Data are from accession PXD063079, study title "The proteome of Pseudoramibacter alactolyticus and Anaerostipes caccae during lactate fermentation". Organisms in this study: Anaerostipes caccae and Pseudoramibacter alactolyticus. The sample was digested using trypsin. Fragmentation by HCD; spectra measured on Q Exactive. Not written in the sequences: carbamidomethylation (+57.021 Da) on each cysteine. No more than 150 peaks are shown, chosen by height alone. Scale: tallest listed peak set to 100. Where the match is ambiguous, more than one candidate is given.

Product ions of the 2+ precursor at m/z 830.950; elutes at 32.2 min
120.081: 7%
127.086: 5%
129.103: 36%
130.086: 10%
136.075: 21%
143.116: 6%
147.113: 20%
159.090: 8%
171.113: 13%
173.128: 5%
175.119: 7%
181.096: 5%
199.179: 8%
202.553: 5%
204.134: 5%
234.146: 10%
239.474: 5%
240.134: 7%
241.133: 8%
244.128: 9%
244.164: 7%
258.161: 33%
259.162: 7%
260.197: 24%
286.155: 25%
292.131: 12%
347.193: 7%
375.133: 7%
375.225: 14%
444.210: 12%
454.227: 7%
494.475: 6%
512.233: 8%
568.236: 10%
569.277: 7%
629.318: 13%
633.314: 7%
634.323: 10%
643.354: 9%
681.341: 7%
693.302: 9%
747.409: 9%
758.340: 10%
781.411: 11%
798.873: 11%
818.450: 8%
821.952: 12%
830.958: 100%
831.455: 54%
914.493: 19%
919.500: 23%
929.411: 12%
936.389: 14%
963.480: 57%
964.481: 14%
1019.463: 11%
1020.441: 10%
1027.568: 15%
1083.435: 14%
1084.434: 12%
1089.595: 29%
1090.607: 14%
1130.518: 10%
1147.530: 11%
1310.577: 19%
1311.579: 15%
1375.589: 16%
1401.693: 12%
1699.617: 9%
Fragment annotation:
147.11,y1 +K
260.20,y2 +I
375.23,y3 +D
634.32,y5 +QM
747.41,y6 +I
818.45,y7 +A
919.50,y8 +T
1089.60,y10 +GI
781.41,y15++
171.11,b2 +VA
444.21,b5 +GTD
629.32,b7 +KG
914.49,b10 +ITA
1027.57,b11 +I
1401.69,b14 +QMD
129.10,y1-H2O
130.09,y1-NH3
143.12,a2
821.95,prec-H2O++
375.13,int(QMD)
1090.61,y10 iso1
Proposed peptides:
1. VAGTDKGITAIQMDIK | 99%
Mods: none
Chemical formula: C71H125N19O24S
Explained intensity: 32%
Protein: Polyribonucleotide nucleotidyltransferase (pnp, B0M9S4)
Species: Anaerostipes caccae
Order taken from the database: G3-D5, Q12-M13